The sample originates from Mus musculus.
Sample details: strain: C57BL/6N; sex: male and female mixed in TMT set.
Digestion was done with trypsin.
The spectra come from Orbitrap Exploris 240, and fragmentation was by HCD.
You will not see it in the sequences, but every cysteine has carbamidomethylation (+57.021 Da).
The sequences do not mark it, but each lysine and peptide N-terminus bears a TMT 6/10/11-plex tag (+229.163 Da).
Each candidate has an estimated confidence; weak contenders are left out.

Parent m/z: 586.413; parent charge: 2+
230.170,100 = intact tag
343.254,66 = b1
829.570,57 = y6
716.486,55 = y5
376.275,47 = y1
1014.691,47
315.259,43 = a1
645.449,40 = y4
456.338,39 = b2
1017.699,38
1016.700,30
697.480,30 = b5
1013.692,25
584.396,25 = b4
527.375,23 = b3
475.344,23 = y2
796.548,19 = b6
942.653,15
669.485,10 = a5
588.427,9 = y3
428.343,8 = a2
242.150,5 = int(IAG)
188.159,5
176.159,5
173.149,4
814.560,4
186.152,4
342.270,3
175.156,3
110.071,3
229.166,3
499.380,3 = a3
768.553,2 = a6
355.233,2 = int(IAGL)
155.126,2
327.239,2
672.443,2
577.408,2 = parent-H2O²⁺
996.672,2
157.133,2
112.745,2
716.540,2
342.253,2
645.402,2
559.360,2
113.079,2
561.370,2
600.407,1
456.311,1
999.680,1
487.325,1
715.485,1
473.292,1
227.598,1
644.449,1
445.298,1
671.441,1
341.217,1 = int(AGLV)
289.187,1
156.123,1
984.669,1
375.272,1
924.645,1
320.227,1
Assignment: IIAGLVK, 99%
Modifications: only the fixed ones; Elemental formula: C50[13C]8H104N10[15N]2O12; Protein: Flavin-containing monooxygenase 5 (Fmo5, P97872); Residues: 293-299; Neutral mass: 1170.811 Da; Order taken from the database: none